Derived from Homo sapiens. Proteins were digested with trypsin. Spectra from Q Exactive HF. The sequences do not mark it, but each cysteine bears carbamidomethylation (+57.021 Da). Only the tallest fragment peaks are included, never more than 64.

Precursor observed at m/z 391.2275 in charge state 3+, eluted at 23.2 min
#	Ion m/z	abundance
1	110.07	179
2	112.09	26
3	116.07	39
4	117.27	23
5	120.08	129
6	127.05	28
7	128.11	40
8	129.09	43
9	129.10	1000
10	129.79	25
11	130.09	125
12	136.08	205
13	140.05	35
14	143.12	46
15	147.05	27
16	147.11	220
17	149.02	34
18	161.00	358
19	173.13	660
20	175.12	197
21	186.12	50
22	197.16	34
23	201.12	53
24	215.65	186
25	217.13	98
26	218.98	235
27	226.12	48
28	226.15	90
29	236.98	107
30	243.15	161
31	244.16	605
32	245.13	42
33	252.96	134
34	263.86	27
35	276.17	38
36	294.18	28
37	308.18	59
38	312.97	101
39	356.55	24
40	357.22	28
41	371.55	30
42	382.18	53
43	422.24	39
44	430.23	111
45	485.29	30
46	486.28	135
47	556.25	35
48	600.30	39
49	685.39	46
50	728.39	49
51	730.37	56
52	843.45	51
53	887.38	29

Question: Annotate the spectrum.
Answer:
| m/z | ion |
|---|---|
| 147.11 | y1 |
| 244.16 | y2 |
| 430.23 | y4 |
| 308.18 | y6++ |
| 730.37 | y7 |
| 843.45 | y8 |
| 422.24 | y8++ |
| 486.28 | y9++ |
| 201.12 | b2 |
| 129.10 | y1-H2O |
| 130.09 | y1-NH3 |
| 226.15 | y2-H2O |
| 173.13 | a2 |
| 357.22 | KLD internal |

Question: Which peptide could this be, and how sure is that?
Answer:
* SIKLDGKGEPK (confidence 0.99)

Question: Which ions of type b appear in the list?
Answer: b2.